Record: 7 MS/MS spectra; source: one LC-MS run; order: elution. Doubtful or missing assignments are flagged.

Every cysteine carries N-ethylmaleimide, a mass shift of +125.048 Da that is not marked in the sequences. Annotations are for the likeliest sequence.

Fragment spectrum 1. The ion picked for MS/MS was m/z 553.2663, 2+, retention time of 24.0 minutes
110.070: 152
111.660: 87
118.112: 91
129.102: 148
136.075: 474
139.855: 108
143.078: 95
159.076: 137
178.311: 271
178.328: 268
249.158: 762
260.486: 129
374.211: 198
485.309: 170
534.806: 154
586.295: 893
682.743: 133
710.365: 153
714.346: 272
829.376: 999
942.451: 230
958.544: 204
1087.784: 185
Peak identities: y7 829.376; y5 586.295; a2 249.158; imm Y 136.075; y6 714.346; y8 942.451; y3 374.211
Call: YLDQPN(deam)AQR - 95%
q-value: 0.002 | Protein: Acetyltransferase (FGENESH: predicted gene_10.114, A0A0K3CQF1)

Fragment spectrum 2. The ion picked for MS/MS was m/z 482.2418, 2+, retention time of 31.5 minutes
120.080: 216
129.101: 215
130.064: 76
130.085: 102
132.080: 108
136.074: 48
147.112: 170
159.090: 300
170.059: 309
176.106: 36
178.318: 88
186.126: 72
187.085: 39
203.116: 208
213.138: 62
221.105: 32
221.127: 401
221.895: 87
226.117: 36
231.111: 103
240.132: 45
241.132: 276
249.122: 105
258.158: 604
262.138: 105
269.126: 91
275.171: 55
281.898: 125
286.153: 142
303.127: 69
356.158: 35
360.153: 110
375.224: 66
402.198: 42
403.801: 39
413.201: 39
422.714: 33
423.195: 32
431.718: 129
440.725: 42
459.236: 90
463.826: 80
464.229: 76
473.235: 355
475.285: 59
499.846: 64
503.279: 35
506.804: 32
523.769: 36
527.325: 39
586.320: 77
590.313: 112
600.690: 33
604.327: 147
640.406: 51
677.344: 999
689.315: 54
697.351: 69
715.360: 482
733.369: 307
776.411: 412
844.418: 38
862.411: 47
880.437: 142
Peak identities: y6 715.360; a2 221.127; prec-H2O++ 473.235; imm F 120.080; y1-H2O 129.101; y1 147.112; y5 604.327; y7++ 431.718; b3 360.153; b2 249.122; b2-H2O 231.111; y1-NH3 130.085; y5-H2O 586.320; y6-H2O 697.351; y4 475.285; y2 275.171; b6 689.315; y7-H2O 844.418; y7-H2O++ 422.714
Call: TFE(-h2o)ESLQK - 75%; T(-h2o)FEESLQK - 10%
Positional isomers that this scan does not fully resolve.

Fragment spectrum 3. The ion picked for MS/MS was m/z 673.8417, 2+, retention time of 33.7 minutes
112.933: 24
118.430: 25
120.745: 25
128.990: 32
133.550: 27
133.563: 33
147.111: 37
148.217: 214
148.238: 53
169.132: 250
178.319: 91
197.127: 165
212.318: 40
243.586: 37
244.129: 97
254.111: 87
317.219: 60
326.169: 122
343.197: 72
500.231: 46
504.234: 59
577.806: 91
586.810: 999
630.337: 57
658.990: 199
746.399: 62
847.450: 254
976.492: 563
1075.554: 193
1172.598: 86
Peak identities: y12++ 586.810; y10 976.492; y9 847.450; int PV-CO 169.132; y11 1075.554; int PV 197.127; int PVE 326.169; a3 244.129; y12-H2O++ 577.806; b3-H2O 254.111; y12 1172.598; y8 746.399; y3 317.219; y13++ 630.337; b5 500.231; y1 147.111
Call: SSPVETDTAAAAVK - 99%
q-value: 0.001 | Protein: Uncharacterized protein (FGENESH: predicted gene_15.223, A0A0K3CUW2) | Specificity: one end was not made by the enzyme

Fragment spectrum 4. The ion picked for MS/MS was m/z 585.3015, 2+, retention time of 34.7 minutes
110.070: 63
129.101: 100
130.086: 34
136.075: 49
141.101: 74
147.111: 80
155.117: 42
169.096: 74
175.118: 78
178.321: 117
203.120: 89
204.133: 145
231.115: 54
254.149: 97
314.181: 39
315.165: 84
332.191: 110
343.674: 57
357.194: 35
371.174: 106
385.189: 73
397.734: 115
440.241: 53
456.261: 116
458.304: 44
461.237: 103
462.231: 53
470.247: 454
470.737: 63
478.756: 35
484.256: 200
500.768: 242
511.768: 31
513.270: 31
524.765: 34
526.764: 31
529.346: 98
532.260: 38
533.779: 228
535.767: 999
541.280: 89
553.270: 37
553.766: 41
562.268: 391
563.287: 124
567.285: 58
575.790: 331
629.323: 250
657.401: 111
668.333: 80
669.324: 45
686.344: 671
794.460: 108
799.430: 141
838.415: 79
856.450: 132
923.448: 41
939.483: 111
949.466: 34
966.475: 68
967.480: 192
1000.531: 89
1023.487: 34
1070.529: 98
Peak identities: y11++ 535.767; y7 686.344; y10++ 470.247; y6 629.323; b5 484.256; y2 204.133; y8 799.430; y9 856.450; a5 456.261; y10 939.483; y3 332.191; b4 371.174; y4 461.237; y1-H2O 129.101; y11 1070.529; int T(-h2o)GL 254.149; a2 203.120; b6 541.280; y6++ 315.165; y1 147.111; y7-H2O 668.333; b9 838.415; int PA 169.096; int PA-CO 141.101; int MT(-h2o)GL 385.189; b10 966.475; y7++ 343.674; b2 231.115; y7-NH3 669.324; y3-H2O 314.181; b11 1023.487; y1-NH3 130.086; y11-H2O++ 526.764
Call: VMT(-h2o)GLGPAEQGK - 90%
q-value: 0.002

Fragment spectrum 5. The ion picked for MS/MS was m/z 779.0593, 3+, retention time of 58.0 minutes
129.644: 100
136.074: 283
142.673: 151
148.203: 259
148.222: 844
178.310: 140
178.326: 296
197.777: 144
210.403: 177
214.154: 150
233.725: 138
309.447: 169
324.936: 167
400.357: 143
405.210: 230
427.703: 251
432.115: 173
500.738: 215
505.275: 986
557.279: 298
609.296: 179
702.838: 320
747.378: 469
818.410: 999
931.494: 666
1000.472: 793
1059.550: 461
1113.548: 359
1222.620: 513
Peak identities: y8 818.410; y5 505.275; b10 1000.472; y9 931.494; y11 1222.620; y7 747.378; y10 1059.550; b11 1113.548; b13++ 702.838; b11++ 557.279; imm Y 136.074; b9-H2O++ 427.703; int QLY 405.210; b10++ 500.738; b6-H2O 609.296
Call: THTTSVSSAQLYQLANQPGGFK - 90%
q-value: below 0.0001

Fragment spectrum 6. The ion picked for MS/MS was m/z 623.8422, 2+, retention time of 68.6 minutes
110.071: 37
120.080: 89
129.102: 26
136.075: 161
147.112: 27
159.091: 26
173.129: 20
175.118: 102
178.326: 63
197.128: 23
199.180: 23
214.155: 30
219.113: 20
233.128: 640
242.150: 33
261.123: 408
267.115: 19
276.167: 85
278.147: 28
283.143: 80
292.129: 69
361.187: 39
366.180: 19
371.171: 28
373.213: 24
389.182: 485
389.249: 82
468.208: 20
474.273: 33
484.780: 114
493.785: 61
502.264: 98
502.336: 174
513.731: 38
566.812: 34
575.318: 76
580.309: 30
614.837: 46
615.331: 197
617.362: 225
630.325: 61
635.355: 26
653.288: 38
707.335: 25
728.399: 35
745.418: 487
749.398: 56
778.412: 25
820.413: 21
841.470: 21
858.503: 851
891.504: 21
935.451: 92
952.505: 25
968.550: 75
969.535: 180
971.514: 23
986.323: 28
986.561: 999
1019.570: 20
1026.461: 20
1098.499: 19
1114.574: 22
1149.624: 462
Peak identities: y8 986.561; y7 858.503; a2 233.128; y6 745.418; b3 389.182; y9 1149.624; b2 261.123; y5 617.362; prec-NH3++ 615.331; y8-NH3 969.535; y4 502.336; imm Y 136.075; y8-H2O++ 484.780; y1 175.118; b4 502.264; y2 276.167; y3 389.249; y9++ 575.318; y8-H2O 968.550; int YQ 292.129; y8++ 493.785; b5 630.325; prec-H2O++ 614.837; a3 361.187; y6-NH3 728.399; a4 474.273; int QL 242.150; int QL-CO 214.155; b3-H2O 371.171; y6++ 373.213; b8 971.514; y7-NH3 841.470
Call: PYQLQDLLTR - 99%
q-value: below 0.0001

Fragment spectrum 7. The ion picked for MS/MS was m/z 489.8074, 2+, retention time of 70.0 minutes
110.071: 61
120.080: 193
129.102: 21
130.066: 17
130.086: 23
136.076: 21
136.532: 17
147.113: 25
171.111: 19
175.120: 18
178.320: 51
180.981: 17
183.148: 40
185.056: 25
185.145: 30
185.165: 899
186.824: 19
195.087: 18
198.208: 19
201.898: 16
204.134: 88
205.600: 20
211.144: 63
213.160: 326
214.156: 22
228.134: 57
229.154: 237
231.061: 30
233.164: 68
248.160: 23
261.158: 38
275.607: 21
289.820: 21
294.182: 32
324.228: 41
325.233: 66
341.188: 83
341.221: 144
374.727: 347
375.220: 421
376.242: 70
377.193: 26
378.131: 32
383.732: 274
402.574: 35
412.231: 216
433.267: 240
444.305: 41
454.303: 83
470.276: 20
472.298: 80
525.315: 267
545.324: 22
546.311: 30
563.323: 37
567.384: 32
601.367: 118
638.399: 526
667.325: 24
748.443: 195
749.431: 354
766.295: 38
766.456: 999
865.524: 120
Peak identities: y7 766.456; a2 185.165; y6 638.399; y7-NH3++ 375.220; y7-NH3 749.431; b2 213.160; y7++ 383.732; y5 525.315; y8++ 433.267; y4 412.231; b3 341.221; y8 865.524; y2 204.134; b4 454.303; imm H 110.071; int VQ 228.134; b5 567.384; y1 147.113; y1-NH3 130.086; y1-H2O 129.102; int HG 195.087
Call: LVQLLAHGK - 99%
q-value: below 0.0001 | Protein: COP9 signalosome complex subunit 3 (FGENESH: predicted gene_10.260, A0A0K3CLH6) | Specificity: one end was not made by the enzyme

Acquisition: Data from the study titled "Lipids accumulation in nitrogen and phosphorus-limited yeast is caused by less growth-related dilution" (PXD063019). The study's record names Yarrowia lipolytica and Rhodotorula toruloides. Experimental condition: strain: IFO0880; material: cells; method: label-free data-dependent acquisition, Orbitrap Fusion Lumos. Protease used: trypsin. Ion dissociation was performed by HCD.